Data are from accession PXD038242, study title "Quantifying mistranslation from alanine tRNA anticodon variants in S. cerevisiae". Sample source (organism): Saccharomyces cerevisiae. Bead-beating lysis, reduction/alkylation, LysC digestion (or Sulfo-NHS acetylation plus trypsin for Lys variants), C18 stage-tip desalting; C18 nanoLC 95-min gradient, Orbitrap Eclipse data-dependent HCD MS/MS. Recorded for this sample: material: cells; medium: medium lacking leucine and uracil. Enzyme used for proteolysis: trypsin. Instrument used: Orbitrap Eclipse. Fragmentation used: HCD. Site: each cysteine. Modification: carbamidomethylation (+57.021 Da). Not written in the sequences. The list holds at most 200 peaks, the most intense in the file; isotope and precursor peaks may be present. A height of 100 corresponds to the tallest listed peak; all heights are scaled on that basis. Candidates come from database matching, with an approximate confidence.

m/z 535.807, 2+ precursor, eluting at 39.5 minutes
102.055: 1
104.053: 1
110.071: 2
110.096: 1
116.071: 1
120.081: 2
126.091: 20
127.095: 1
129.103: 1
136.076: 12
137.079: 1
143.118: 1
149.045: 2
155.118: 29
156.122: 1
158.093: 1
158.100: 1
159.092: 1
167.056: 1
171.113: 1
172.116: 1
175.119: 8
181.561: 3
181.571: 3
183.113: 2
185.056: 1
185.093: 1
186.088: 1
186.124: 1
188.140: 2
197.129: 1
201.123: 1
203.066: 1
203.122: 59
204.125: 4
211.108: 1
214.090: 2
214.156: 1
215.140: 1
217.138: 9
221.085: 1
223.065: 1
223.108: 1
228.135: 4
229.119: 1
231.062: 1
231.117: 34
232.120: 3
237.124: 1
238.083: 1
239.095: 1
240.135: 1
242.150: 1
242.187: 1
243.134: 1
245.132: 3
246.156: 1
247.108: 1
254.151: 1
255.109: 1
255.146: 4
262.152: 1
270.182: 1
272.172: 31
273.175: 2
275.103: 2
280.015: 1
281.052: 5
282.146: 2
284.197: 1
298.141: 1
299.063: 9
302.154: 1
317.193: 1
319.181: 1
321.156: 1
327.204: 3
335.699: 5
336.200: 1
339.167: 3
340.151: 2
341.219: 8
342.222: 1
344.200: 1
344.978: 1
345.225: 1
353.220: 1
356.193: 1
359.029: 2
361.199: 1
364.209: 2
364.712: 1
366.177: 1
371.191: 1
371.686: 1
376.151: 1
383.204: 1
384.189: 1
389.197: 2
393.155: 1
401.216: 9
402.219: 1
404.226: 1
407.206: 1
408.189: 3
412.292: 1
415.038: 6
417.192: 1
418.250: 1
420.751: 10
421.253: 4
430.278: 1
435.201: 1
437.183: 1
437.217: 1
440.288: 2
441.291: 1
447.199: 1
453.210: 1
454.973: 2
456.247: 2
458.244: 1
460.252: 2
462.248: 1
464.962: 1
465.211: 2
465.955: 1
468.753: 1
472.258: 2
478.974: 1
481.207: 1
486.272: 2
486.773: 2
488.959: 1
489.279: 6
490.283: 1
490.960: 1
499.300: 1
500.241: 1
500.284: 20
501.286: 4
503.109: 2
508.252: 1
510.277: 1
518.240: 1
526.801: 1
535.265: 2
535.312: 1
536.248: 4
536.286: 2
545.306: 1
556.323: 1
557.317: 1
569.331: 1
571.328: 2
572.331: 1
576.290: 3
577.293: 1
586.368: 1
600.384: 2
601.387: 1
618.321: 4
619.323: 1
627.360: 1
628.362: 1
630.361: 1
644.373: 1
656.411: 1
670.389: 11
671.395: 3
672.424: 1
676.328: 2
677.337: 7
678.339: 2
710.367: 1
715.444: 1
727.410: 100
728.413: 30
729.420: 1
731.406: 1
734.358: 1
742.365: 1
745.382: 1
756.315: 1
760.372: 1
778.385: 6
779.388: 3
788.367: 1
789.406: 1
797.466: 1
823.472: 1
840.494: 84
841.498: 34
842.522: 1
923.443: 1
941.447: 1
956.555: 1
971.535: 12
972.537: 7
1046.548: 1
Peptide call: VMIGK[+42.0106]VEPR
Confidence: 0.99
Calculated monoisotopic mass: 1069.5954 Da; Bonds covered: 7 of 8; Species: Saccharomyces cerevisiae; Measured neutral mass: 1069.599 Da; Residues the ladder does not order: G4-K5
Ion assignments:
102.055 → E immonium
104.053 → M immonium
126.091 → K(ac)-NH3 immonium
127.095 → K(ac)-NH3 immonium iso1
143.118 → K(ac) immonium
158.093 → y1-NH3
171.113 → int IG
175.119 → y1
201.123 → int VE-CO
203.122 → a2
204.125 → a2 iso1
211.108 → int VE-H2O
217.138 → int MI-CO
228.135 → int GK[+42.0106]
229.119 → int VE
231.117 → b2
232.120 → b2 iso1
242.187 → int K[+42.0106]V-CO
245.132 → int MI
255.146 → y2-NH3
270.182 → int K[+42.0106]V
272.172 → y2
273.175 → y2 iso1
302.154 → int MIG
327.204 → int GK[+42.0106]V
335.699 → b6(2+)
336.200 → b6(2+) iso1
341.219 → int IGK[+42.0106]
342.222 → int IGK[+42.0106] iso1
344.200 → b3
364.209 → y6(2+)
364.712 → y6(2+) iso1
383.204 → y3-H2O
384.189 → y3-NH3
420.751 → y7(2+)
421.253 → y7(2+) iso1
440.288 → int IGK[+42.0106]V
441.291 → int IGK[+42.0106]V iso1
456.247 → int GK[+42.0106]VE
472.258 → int MIGK[+42.0106]
486.272 → y8(2+)
486.773 → y8(2+) iso1
500.284 → y4
501.286 → y4 iso1
526.801 → p-H2O(2+)
571.328 → b5
572.331 → b5 iso1
670.389 → b6
671.395 → b6 iso1
727.410 → y6
728.413 → y6 iso1
729.420 → y6 iso2
823.472 → y7-NH3
840.494 → y7
841.498 → y7 iso1
971.535 → y8
972.537 → y8 iso1